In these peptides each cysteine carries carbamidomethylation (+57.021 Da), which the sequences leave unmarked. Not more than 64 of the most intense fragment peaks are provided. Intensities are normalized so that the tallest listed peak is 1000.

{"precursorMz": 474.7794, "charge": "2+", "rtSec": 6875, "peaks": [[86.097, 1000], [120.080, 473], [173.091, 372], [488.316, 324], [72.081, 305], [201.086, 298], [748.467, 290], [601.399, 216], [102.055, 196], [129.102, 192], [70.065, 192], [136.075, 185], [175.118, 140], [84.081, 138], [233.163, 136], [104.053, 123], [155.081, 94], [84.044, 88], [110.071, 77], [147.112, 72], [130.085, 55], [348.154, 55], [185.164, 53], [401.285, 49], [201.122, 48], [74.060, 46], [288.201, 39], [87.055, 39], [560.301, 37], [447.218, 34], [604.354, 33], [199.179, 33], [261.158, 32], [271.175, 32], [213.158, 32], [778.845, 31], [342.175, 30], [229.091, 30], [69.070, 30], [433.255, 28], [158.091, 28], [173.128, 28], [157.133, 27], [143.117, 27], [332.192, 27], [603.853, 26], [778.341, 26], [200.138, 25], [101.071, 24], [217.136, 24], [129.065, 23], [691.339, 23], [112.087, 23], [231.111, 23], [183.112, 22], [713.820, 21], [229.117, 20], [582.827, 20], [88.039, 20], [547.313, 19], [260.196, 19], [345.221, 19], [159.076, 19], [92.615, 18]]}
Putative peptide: AEFLSLLR
Certainty: very high, 99%
Modified residues: none; Formula: C44H73N11O12; Mass error: +0.2 ppm; Intensity explained: 62%; Backbone bonds with an ion: 6 of 7; Protein: Ras association domain family member 6 (rassf6, A0A671VXJ3); Protein's organism: Sparus aurata; Measured neutral mass: 947.544 Da; Order not shown by the fragments: A1-E2
Fragment matches: immonium L/I = 86.097; immonium F = 120.080; a2 = 173.091; y4 = 488.316; b2 = 201.086; y6 = 748.467; y5 = 601.399; immonium E = 102.055; y1 = 175.118; int FL-28 = 233.163; immonium E-18 = 84.044; b3 = 348.154; y3 = 401.285; int LS = 201.122; y2 = 288.201; int FL = 261.158; y2-17 = 271.175; y1-17 = 158.091; int LS-28 = 173.128; immonium R-17 = 112.087; int LS-18 = 183.112

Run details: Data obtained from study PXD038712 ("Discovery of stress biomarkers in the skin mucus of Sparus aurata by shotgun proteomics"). Organism: Sparus aurata. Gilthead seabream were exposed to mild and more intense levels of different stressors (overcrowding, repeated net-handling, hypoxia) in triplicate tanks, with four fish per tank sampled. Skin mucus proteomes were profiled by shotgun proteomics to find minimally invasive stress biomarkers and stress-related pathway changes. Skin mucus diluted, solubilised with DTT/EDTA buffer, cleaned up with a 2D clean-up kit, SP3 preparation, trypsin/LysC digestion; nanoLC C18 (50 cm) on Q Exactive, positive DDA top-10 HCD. Conditions of this sample: material: skin mucus; treatment: hypoxia. The protease used was trypsin. Measurements were performed with Q Exactive as the instrument.